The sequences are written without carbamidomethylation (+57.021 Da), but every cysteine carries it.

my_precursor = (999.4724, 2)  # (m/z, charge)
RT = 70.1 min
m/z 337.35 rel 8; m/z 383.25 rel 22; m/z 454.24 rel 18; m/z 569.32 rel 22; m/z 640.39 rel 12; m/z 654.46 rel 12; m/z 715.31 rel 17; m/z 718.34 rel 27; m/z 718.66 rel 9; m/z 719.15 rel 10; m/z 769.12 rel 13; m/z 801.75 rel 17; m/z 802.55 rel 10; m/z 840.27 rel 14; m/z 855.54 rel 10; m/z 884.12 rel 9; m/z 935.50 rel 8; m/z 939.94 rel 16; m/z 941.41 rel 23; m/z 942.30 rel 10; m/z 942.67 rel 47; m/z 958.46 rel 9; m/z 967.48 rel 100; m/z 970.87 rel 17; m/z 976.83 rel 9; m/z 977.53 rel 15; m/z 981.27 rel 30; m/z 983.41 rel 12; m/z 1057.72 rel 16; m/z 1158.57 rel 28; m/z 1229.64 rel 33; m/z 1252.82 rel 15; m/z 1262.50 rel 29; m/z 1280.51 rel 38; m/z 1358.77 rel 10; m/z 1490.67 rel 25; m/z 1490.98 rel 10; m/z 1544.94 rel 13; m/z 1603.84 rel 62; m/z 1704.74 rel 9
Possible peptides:
1. [Gln->pyro-Glu]-QGTIADAEATDSHPIITM[Oxidation]K - secure
Formula: C84H136N22O32S | Precursor mass error: -5.5 ppm | Intensity explained: 58% | Backbone bonds with an ion: 13 of 18 | Protein match: Tr-type G domain-containing protein (AB1Y20_000861, A0AB34K9V7) | Location: 474-492 | Protein's organism: Prymnesium parvum
Peaks accounted for: 1603.84 b16; 942.67 y8; 1280.51 b13; 1229.64 y11; 1262.50 b13-H2O; 1158.57 y10; 718.34 y6; 1490.67 b15; 941.41 b10; 569.32 b6; 383.25 b4; 454.24 b5; 715.31 y13++; 1057.72 y9; 840.27 b9; 640.39 b7; 1358.77 y12; 942.30 b10 M+1; 855.54 y7; 1704.74 b17

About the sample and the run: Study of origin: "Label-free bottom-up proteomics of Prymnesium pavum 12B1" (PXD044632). Organism(s): Prymnesium parvum. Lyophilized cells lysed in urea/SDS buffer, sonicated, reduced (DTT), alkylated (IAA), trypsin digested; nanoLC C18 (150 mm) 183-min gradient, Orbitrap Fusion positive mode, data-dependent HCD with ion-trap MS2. Experimental condition: strain: 12B1; material: lyophilized cell pellet; extract: tryptic peptides (urea/SDS lysate). Proteins were digested with trypsin. Instrument = Orbitrap Fusion; fragmentation = CID. Fragment tolerance: 0.5 m/z.